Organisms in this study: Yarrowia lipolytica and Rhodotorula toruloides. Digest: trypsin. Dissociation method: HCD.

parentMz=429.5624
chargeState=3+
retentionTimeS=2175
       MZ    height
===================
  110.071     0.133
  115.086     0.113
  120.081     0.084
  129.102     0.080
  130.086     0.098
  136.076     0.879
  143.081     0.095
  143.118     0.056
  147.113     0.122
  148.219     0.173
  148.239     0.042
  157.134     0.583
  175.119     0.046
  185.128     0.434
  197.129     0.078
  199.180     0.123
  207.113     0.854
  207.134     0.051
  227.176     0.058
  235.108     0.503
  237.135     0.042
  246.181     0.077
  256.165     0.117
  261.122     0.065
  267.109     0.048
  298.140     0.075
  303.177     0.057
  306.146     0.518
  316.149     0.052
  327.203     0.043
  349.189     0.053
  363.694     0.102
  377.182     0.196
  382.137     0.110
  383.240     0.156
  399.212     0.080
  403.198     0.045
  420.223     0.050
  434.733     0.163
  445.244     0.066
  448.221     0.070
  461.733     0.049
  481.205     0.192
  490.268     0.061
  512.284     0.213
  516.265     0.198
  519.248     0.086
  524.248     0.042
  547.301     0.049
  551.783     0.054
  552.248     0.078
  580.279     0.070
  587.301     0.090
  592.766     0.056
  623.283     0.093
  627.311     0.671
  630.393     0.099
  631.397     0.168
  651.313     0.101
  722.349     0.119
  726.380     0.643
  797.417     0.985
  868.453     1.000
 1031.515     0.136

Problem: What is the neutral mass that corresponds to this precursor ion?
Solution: (m/z − 1.00728) × 3 = 1285.665 Da.

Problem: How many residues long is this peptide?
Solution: Length: 12 residues.

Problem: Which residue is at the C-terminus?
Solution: Lysine (K).

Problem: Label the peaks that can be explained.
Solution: y1 +K 147.113, y2 +V 246.181, y3 +H 383.240, y4 +E 512.284, y5 +D 627.311, y6 +V 726.380, y6(2+) 363.694, y7 +A 797.417, y7(2+) 399.212, y8 +A 868.453, y8(2+) 434.733, y9 +Y 1031.515, y9(2+) 516.265, y10(2+) +A 551.783, y11(2+) +A 587.301, b2 +LA 185.128, b3 +A 256.165, b5 +YA 490.268, y1-H2O 129.102, y1-NH3 130.086, a2 157.134, internal-AA-CO 115.086, internal-AA 143.081, internal-AY-CO 207.113, internal-AY 235.108, internal-HV 237.135, internal-EH 267.109, internal-AAY 306.146, internal-AAYA 377.182, internal-DEH 382.137, internal-VDEH 481.205, imm(H) 110.071, imm(Y) 136.076

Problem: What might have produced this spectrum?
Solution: LAAYAAVDEHVK
Certainty: confident

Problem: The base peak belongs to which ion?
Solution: The peak at m/z 868.453 is the ion y8, which here means the last 8 residues (AAVDEHVK), charge 1+.

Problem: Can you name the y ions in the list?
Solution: y1, y2, y3, y4, y5, y6, y7, y8, y9, y10 and y11.

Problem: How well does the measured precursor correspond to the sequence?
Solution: The m/z should be 429.5628 in theory, so the error is -1.0 ppm.